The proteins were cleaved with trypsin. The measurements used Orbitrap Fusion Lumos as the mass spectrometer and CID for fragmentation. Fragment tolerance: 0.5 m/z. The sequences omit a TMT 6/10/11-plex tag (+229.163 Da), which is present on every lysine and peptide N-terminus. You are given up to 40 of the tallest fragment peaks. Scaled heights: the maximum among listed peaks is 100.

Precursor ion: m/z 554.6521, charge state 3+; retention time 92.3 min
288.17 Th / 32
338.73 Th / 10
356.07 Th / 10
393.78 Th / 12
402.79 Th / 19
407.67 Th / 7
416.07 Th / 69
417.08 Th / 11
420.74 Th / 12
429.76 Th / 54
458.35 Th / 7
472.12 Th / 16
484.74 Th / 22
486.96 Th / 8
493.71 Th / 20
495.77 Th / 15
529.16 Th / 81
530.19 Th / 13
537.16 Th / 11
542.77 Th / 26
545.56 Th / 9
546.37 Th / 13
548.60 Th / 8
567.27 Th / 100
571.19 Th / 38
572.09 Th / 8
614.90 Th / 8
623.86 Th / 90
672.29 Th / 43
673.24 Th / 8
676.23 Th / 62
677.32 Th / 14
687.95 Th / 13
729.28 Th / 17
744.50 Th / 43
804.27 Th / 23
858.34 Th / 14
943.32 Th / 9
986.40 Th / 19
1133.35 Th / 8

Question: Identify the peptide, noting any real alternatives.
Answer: DLLTGEQFIQLR (firm, 99%)

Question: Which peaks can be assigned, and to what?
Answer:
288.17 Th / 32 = y2
338.73 Th / 10 = y5^2+
356.07 Th / 10 = ?
393.78 Th / 12 = ?
402.79 Th / 19 = y6^2+
407.67 Th / 7 = ?
416.07 Th / 69 = y3
417.08 Th / 11 = y3 isotope
420.74 Th / 12 = b6-H2O^2+
429.76 Th / 54 = b6^2+
458.35 Th / 7 = ?
472.12 Th / 16 = ?
484.74 Th / 22 = b7-H2O^2+
486.96 Th / 8 = ?
493.71 Th / 20 = b7^2+
495.77 Th / 15 = y8^2+
529.16 Th / 81 = y4
530.19 Th / 13 = y4 isotope
537.16 Th / 11 = y9-H2O^2+
542.77 Th / 26 = ?
545.56 Th / 9 = ?
546.37 Th / 13 = y9^2+
548.60 Th / 8 = p-H2O^3+
567.27 Th / 100 = b8^2+
571.19 Th / 38 = b3
572.09 Th / 8 = b3 isotope
614.90 Th / 8 = b9-H2O^2+
623.86 Th / 90 = b9^2+
672.29 Th / 43 = b4
673.24 Th / 8 = b4 isotope
676.23 Th / 62 = y5
677.32 Th / 14 = y5 isotope
687.95 Th / 13 = b10^2+
729.28 Th / 17 = b5
744.50 Th / 43 = b11^2+
804.27 Th / 23 = y6
858.34 Th / 14 = b6
943.32 Th / 9 = ?
986.40 Th / 19 = b7
1133.35 Th / 8 = b8

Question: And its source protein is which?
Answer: Pre-mRNA-processing factor 39 (PRPF39, Q86UA1), residues 258 to 269.

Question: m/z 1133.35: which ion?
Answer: Identity of m/z 1133.35: b8 - the first 8 residues (DLLTGEQF), charge 1+.

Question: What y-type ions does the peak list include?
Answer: y2, y3, y4, y5, y6, y8 and y9.

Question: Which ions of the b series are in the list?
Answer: b3, b4, b5, b6, b7, b8, b9, b10 and b11.